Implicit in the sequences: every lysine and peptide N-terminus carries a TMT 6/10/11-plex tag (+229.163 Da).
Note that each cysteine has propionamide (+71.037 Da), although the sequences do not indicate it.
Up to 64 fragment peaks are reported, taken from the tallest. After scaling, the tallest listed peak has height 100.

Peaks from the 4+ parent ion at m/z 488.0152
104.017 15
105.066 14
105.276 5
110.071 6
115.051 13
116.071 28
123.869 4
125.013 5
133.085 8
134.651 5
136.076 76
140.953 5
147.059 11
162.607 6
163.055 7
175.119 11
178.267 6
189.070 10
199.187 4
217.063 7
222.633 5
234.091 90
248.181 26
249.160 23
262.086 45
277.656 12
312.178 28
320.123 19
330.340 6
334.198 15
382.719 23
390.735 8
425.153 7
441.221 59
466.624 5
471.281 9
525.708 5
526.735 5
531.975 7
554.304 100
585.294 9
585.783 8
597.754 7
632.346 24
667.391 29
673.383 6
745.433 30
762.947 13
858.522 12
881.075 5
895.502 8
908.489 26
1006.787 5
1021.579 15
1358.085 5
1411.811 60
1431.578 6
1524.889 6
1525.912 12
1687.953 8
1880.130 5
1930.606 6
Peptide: SCYLSSLDLLLEHR, probability 99%
Molecular formula: C83[13C]4H142N21[15N]O26S; Intensity explained: 33%; Bonds covered: 6 of 13; Source protein: ADP-ribose glycohydrolase MACROD1 (Macrod1, Q922B1); Location: 243-256; Precursor neutral mass: 1948.032 Da
Peak labels:
  175.119 y1
  312.178 y2
  441.221 y3
  554.304 y4
  277.656 y4++
  667.391 y5
  334.198 y5++
  895.502 y7
  110.071 imm. H
  136.076 imm. Y

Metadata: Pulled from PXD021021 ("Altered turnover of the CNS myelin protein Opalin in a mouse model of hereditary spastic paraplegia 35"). Sample organism: Mus musculus. Conditions of this sample: material: brain myelin; mixed conditions: wild type and FA2H knockout at 6, 13 and 17 months. Cleaved with trypsin. The mass spectrometer used for acquisition was LTQ Orbitrap Velos. Where isotope peaks gave a fragment's charge, it was converted to its singly charged m/z.